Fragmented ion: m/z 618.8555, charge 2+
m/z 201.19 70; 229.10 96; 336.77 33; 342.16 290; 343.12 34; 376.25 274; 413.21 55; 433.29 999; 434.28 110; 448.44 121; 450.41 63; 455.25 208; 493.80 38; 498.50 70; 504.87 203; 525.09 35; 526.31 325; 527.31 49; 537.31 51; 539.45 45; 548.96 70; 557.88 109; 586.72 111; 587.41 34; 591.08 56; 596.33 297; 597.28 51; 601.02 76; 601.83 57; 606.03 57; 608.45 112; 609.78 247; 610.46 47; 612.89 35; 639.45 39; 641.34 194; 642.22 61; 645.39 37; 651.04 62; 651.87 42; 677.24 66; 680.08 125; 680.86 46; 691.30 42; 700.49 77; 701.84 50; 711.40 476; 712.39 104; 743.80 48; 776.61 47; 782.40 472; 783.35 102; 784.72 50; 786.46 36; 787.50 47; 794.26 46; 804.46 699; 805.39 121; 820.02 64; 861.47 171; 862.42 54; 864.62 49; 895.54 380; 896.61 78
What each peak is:
- y(1), 376.25
- y(2), 433.29
- y(3), 596.33
- y(4), 711.40
- y(5), 782.40
- y(6), 895.54
- y(6)(2+), 448.44
- y(7)(2+), 504.87
- b(2), 229.10
- b(3), 342.16
- b(4), 455.25
- b(5), 526.31
- b(6), 641.34
- b(7), 804.46
- b(8), 861.47
- b(7)-18, 786.46
- a(2), 201.19
- p-18(2+), 609.78
- y(2) 13C, 434.28
- b(5) 13C, 527.31
- y(3) 13C, 597.28
- b(6) 13C, 642.22
- y(4) 13C, 712.39
- y(5) 13C, 783.35
- b(7) 13C, 805.39
- b(8) 13C, 862.42
- y(6) 13C, 896.61
Suggested sequence: DLILADYGK(tmt), 0.99
Modifications: a TMT 6/10/11-plex tag on K9
Chemical formula: C54[13C]4H94N11[15N]O17
Calculated mass: 1235.6964 Da
Precursor mass error: +0.0 ppm
Backbone bonds with an ion: 7 of 8
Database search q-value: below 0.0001
Taxon: Homo sapiens
Measured neutral mass: 1235.696 Da

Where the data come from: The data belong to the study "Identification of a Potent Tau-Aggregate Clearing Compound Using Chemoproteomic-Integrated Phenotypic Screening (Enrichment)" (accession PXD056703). The sample originates from Homo sapiens. Live SH-SY5Y cells treated with probe (5 µM) ± competitor (25 µM) 30 min; lysis, CuAAC click to biotin-azide, MeOH/CHCl3 precipitation, reduction/alkylation, streptavidin enrichment, on-bead trypsin digestion, TMT labelling, fractionation; Orbitrap Fusion Lumos. Sample conditions: strain: SH-SY5Y; material: cell lysate; extract: streptavidin enrichment of probe-labelled proteins. Proteolysis was carried out with trypsin. These are CID spectra acquired on Orbitrap Fusion Lumos. Fragment tolerance: 0.5 m/z.